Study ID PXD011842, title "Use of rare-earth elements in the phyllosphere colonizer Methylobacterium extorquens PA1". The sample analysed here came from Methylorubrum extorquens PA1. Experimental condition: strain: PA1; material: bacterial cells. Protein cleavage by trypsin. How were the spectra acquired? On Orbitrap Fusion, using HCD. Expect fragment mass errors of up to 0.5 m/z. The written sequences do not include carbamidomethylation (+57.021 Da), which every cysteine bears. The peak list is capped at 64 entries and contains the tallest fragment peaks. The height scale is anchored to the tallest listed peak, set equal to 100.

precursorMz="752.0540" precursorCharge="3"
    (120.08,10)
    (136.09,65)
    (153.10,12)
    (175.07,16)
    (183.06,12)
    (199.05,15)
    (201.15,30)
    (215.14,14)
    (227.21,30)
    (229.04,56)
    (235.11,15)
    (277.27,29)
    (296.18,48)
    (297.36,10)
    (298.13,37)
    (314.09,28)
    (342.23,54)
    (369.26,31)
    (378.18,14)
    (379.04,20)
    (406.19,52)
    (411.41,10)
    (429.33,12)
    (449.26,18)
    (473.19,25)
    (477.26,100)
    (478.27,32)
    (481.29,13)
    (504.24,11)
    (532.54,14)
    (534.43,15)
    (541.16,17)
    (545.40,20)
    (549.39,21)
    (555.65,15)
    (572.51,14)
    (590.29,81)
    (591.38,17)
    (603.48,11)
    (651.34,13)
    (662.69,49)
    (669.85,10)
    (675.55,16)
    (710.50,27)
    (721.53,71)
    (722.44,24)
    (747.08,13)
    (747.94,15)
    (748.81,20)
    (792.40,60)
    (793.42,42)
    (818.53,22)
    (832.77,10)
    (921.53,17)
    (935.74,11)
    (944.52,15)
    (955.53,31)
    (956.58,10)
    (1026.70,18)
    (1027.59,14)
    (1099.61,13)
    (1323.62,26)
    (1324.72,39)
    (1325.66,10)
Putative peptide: VTLYLPMIPEAAYAMLACAR
Assignment confidence: secure, 99%
PTMs: only the fixed ones
Calculated mass: 2253.1360 Da
Precursor mass error: +1.9 ppm
Intensity explained: 45%
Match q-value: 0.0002
Protein match: Acetyl-coenzyme A synthetase (acsA, A9W5V0)
Protein positions: 134-153
Neutral mass: 2253.140 Da
Stretches of unproven order: V1-T2, Y4-M7, P9-E10, L16-A17, C18-A19
Peak identities:
    (120.08,10) <n/a>
    (136.09,65) <Imm-Y>
    (153.10,12) <n/a>
    (175.07,16) <y_1>
    (183.06,12) <b_2-H2O>
    (199.05,15) <n/a>
    (201.15,30) <b_2>
    (215.14,14) <n/a>
    (227.21,30) <n/a>
    (229.04,56) <n/a>
    (235.11,15) <n/a>
    (277.27,29) <n/a>
    (296.18,48) <n/a>
    (297.36,10) <n/a>
    (298.13,37) <n/a>
    (314.09,28) <b_3>
    (342.23,54) <n/a>
    (369.26,31) <n/a>
    (378.18,14) <n/a>
    (379.04,20) <n/a>
    (406.19,52) <y_3>
    (411.41,10) <n/a>
    (429.33,12) <n/a>
    (449.26,18) <a_4>
    (473.19,25) <n/a>
    (477.26,100) <y_4 or b_4>
    (478.27,32) <n/a>
    (481.29,13) <n/a>
    (504.24,11) <n/a>
    (532.54,14) <n/a>
    (534.43,15) <n/a>
    (541.16,17) <n/a>
    (545.40,20) <n/a>
    (549.39,21) <y_10^2>
    (555.65,15) <n/a>
    (572.51,14) <n/a>
    (590.29,81) <y_5>
    (591.38,17) <y_5 M+1>
    (603.48,11) <n/a>
    (651.34,13) <n/a>
    (662.69,49) <y_12^2>
    (669.85,10) <n/a>
    (675.55,16) <n/a>
    (710.50,27) <n/a>
    (721.53,71) <y_6>
    (722.44,24) <y_6 M+1>
    (747.08,13) <n/a>
    (747.94,15) <n/a>
    (748.81,20) <n/a>
    (792.40,60) <y_7>
    (793.42,42) <n/a>
    (818.53,22) <b_7>
    (832.77,10) <y_15^2 or b_15^2>
    (921.53,17) <n/a>
    (935.74,11) <n/a>
    (944.52,15) <n/a>
    (955.53,31) <y_8>
    (956.58,10) <y_8 M+1>
    (1026.70,18) <n/a>
    (1027.59,14) <n/a>
    (1099.61,13) <n/a>
    (1323.62,26) <y_12>
    (1324.72,39) <n/a>
    (1325.66,10) <n/a>